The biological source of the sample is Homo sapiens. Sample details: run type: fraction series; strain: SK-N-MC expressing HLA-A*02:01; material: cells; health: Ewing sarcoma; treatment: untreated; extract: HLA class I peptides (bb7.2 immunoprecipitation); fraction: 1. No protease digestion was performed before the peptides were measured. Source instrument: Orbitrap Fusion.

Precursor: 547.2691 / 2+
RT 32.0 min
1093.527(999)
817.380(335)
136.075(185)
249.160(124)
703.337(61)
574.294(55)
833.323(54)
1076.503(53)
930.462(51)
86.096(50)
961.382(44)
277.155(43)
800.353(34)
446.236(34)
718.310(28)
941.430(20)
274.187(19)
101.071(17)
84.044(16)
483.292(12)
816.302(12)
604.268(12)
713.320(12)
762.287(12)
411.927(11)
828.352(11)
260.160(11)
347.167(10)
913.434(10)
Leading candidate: YLNEQGDRV, high
Mods: none | Theoretical neutral mass: 1092.5200 Da | Precursor mass error: +3.3 ppm | Explained intensity: 87% | Taxon: Homo sapiens | Residues whose order the peaks leave open: G6-D7, R8-V9
Peak annotations: 274.187 y2, 446.236 y4, 574.294 y5, 703.337 y6, 817.380 y7, 930.462 y8, 277.155 b2, 800.353 y7-NH3, 913.434 y8-NH3, 249.160 a2, 1093.527 prec, 84.044 imm E-H2O, 86.096 imm L/I, 101.071 imm Q, 136.075 imm Y